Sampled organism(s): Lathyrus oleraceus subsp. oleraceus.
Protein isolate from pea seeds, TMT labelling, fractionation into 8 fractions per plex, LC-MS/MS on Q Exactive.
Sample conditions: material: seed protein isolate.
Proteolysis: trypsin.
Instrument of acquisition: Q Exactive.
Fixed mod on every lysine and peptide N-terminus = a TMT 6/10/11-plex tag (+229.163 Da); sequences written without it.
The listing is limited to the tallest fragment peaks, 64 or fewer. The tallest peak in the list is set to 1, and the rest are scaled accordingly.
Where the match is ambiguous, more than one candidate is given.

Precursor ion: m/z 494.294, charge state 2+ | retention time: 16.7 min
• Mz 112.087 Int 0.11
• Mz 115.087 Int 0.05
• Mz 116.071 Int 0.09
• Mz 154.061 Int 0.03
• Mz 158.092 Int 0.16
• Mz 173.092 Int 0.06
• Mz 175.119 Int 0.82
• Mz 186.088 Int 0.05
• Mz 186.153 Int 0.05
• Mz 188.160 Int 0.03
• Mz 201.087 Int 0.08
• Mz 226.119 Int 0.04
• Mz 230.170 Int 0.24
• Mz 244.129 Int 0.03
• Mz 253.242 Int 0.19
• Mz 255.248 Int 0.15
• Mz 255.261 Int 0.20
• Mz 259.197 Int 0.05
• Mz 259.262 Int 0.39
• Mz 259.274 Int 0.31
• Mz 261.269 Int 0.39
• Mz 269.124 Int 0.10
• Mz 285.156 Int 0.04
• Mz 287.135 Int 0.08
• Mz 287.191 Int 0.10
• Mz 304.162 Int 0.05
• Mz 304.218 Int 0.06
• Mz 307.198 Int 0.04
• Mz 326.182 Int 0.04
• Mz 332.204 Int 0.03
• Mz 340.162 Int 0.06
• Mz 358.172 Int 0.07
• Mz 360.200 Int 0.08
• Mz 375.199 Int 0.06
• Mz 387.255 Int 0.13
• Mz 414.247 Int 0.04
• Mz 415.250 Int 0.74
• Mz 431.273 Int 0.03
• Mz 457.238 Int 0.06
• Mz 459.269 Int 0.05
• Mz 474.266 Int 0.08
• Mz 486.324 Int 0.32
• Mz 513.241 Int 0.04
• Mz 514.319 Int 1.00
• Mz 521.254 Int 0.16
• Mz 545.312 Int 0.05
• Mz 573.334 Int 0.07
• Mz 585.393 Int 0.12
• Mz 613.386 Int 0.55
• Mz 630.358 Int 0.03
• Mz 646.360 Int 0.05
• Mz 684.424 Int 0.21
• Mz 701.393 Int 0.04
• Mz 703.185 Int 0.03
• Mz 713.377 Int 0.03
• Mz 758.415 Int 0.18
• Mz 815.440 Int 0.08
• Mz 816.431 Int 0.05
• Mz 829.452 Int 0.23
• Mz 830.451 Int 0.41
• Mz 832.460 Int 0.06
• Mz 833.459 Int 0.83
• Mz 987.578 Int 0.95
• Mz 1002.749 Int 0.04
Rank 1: GQVVAER
Conf.: 0.99
Mods: only the fixed ones; Molecular formula: C39[13C]4H75N12[15N]O13; Calculated monoisotopic mass: 986.5712 Da; Explained intensity: 56%; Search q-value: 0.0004; Order not shown by the fragments: none
Annotated peaks: 175.119 [y1], 304.162 [y2], 375.199 [y3], 474.266 [y4], 573.334 [y5], 701.393 [y6], 287.191 [b1], 415.250 [b2], 514.319 [b3], 613.386 [b4], 684.424 [b5], 158.092 [y1-17], 287.135 [y2-17], 358.172 [y3-17], 457.238 [y4-17], 259.197 [a1], 387.255 [a2], 486.324 [a3], 585.393 [a4], 987.578 [prec], 173.092 [AE-28 internal], 201.087 [AE internal], 112.087 [immonium R-17], 230.170 [intact tag]